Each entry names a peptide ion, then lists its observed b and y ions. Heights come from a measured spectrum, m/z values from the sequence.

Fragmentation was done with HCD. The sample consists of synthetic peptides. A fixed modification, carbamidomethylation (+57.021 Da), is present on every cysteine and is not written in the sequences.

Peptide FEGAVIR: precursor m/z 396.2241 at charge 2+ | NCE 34
175.119(1.00) y1
277.118(0.09) b2
288.203(0.09) y2
334.140(0.06) b3
387.271(0.06) y3
458.309(0.05) y4
515.330(0.89) y5
644.373(0.33) y6

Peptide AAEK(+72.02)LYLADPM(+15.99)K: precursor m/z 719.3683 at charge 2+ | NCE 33
143.081(0.14) b2
147.113(0.07) y1
272.124(0.07) b3
294.148(0.07) y2
391.201(1.00) y3
431.239(0.01) b7++
472.240(0.20) b4
506.228(0.12) y4
577.265(0.16) y5
583.810(0.01) y9++
585.324(0.08) b5
648.331(0.02) y10++
690.349(0.21) y6
748.388(0.03) b6
853.412(0.39) y7
861.472(0.01) b7
966.496(0.22) y8
1166.613(0.05) y9
1295.655(0.02) y10

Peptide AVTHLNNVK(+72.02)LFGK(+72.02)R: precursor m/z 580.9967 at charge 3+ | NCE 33
171.113(0.04) b2
175.119(0.17) y1
290.166(0.05) y4++
318.677(0.01) b6++
346.708(0.01) y5++
375.235(0.03) y2
375.698(0.04) b7++
409.219(0.11) b4
432.257(0.36) y3
446.766(0.02) y6++
522.303(0.14) b5
579.325(0.90) y4
636.346(0.15) b6
692.409(1.00) y5
750.389(0.36) b7
849.458(0.42) b8
892.525(0.61) y6
991.594(0.02) y7
1049.574(0.11) b9
1162.658(0.02) b10

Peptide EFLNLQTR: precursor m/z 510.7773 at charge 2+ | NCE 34
175.119(1.00) y1
276.167(0.29) y2
277.118(0.12) b2
404.225(0.36) y3
517.309(0.42) y4
631.352(0.97) y5
744.436(0.63) y6

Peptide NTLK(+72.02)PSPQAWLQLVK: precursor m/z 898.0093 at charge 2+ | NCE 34
147.113(0.06) y1
216.098(0.35) b2
246.181(0.04) y2
329.182(0.22) b3
359.265(0.03) y3
487.324(0.06) y4
529.298(0.07) b4
541.821(0.06) y9++
600.408(0.09) y5
633.864(0.01) y11++
733.922(0.03) y12++
786.487(0.08) y6
857.524(0.06) y7
985.583(0.02) y8
1082.636(0.22) y9
1169.668(0.08) y10
1266.720(1.00) y11
1466.837(0.10) y12
1579.921(0.02) y13